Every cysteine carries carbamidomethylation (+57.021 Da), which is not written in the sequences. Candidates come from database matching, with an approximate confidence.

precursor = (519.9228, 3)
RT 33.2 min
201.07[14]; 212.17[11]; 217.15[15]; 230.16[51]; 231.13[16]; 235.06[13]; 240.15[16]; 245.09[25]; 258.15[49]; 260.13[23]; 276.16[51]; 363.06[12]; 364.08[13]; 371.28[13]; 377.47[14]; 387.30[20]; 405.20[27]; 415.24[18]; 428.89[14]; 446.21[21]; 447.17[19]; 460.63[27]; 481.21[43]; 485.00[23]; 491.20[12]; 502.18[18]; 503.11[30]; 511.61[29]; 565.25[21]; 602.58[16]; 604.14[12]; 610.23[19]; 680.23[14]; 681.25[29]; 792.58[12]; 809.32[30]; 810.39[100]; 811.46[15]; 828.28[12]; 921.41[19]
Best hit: PAADLDFSHIQSEK (very high)
Modifications: none; Elemental formula: C68H104N18O24; Monoisotopic mass: 1556.7471 Da; Precursor mass error: -0.3 ppm; Bonds covered: 8 of 13; Protein's organism: Bacillus subtilis; Measured neutral mass: 1556.747 Da; Residues the ladder does not order: P1-A3, L5-F7, E13-K14
Marked peaks: 212.17 [a3] | 240.15 [b3] | 258.15 [y2-18] | 276.16 [y2] | 363.06 [y3] | 371.28 [y6(2+)] | 491.20 [y4] | 565.25 [b6-18] | 602.58 [y10(2+)] | 604.14 [y5] | 828.28 [y7]

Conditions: Source species: Bacillus subtilis subsp. subtilis NCIB 3610 = ATCC 6051 = DSM 10. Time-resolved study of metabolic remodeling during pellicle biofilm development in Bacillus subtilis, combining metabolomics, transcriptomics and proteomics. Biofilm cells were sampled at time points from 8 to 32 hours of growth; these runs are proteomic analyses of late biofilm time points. Digestion of the proteins employed trypsin. The peptide ions were fragmented by HCD. Fragment masses are of low resolution, good to about 0.5 m/z.